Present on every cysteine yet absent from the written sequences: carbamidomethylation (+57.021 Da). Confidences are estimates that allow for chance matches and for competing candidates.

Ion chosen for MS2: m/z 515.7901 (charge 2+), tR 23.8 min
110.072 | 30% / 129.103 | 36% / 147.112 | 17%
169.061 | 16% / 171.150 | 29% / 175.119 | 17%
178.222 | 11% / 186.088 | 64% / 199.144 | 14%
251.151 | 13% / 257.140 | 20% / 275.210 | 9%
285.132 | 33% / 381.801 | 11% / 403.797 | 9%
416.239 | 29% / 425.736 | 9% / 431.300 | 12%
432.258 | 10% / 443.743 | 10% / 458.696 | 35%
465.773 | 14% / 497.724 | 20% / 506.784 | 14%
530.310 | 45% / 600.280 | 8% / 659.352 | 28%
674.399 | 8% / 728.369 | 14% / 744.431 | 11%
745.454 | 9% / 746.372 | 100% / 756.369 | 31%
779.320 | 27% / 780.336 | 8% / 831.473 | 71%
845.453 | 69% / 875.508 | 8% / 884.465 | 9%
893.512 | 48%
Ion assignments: imm. H (110.072), y1-H2O (129.103), y1 (147.112), a2 (257.140), y2 (275.210), b2 (285.132), y4 (431.300), precursor-H2O^2 (506.784), b5 (600.280), b7 (756.369), y8-H2O (875.508), b8 (884.465), y8 (893.512)
First choice: HFISDGVKK 99%
Modifications: none
Calculated monoisotopic mass: 1029.5607 Da
Error: +4.8 ppm
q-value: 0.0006
Termini: one end was not made by the enzyme
Order not fixed by the main ion series: I3-D5, G6-V7

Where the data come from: Taxonomy: Mus musculus. Recorded for this sample: strain: MIN6; material: small extracellular vesicles from beta cells; treatment: pro-inflammatory cytokines. Proteolysis: trypsin. Instrument = Orbitrap Fusion Lumos; fragmentation = HCD.